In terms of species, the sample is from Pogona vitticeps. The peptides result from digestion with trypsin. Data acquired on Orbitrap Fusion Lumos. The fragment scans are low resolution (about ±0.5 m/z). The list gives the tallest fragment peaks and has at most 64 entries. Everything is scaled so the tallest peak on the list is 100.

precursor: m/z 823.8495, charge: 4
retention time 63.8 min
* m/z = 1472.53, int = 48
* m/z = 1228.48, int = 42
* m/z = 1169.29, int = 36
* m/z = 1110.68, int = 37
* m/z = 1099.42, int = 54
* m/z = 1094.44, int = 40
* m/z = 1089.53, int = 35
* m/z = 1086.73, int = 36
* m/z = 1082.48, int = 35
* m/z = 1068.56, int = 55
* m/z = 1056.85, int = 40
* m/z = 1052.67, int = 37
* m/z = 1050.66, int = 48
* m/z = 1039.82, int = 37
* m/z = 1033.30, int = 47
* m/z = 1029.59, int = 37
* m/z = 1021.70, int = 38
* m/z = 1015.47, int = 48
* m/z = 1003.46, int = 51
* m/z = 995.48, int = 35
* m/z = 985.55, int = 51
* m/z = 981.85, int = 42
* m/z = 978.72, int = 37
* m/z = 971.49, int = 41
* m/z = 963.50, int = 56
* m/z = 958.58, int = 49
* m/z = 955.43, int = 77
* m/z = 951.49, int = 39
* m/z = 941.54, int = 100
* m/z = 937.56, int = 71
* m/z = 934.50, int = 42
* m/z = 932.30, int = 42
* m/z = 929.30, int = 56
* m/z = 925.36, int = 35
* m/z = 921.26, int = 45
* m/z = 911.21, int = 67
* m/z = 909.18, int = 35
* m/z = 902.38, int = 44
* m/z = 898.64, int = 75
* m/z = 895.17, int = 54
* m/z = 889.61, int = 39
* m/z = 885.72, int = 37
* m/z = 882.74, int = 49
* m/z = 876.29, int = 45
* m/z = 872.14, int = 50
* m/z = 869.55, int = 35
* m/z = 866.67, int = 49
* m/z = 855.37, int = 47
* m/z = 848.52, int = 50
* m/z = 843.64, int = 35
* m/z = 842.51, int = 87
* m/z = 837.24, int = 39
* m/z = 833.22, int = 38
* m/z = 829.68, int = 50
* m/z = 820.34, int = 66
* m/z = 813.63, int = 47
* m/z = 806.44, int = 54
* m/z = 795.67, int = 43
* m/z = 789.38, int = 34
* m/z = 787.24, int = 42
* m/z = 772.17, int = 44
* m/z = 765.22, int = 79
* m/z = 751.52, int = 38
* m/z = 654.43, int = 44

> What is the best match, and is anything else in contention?
GLGDHEMDEDEEDYESSSAKLLGMSFMNR
Reliability: 99%

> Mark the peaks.
654.43 [y5], 765.22 [y14^2], 829.68 [y15^2], 842.51 [y7], 843.64 [y7 iso1], 855.37 [b8], 882.74 [b15^2], 911.21 [y16^2], 955.43 [y8], 1033.30 [y18^2], 1068.56 [y9], 1099.42 [b10], 1228.48 [b11], 1472.53 [b13]

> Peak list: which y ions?
y5, y7, y8, y9, y14, y15, y16 and y18.

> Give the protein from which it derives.
Leucyl-cystinyl aminopeptidase (LNPEP, A0ABM5FT74), residues 58 to 86.

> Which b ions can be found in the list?
b8, b10, b11, b13 and b15.

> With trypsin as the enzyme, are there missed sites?
1 altogether: after K20.